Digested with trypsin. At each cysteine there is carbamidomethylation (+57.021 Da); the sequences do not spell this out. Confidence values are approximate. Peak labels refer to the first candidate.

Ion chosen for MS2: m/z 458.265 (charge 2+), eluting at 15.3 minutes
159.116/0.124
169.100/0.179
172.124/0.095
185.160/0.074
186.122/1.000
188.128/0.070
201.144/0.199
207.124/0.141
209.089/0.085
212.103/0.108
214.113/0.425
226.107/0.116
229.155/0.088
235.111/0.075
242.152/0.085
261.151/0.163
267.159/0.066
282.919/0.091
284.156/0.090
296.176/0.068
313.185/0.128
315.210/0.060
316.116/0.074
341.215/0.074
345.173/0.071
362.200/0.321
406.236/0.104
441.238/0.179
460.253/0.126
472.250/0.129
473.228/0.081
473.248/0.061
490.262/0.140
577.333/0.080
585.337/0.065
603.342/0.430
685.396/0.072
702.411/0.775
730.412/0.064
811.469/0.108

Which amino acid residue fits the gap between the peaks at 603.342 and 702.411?
Peak-to-peak difference 99.069; matches valine (V), residue mass 99.068.

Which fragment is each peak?
261.15 [y2 +NK], 362.20 [y3 +T], 490.26 [y4 +Q], 603.34 [y5 +L], 702.41 [y6 +V], 313.19 [b3 +NVV], 345.17 [y3-NH3], 472.25 [y4-H2O], 473.23 [y4-NH3], 585.34 [y5-H2O], 186.12 [a2], 341.22 [int. VLQ]

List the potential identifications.
NVVLQTNK (prob. 99%)

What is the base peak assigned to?
m/z 186.122 is assigned as a2, that is, the first 2 residues (NV), charge 1+, minus CO.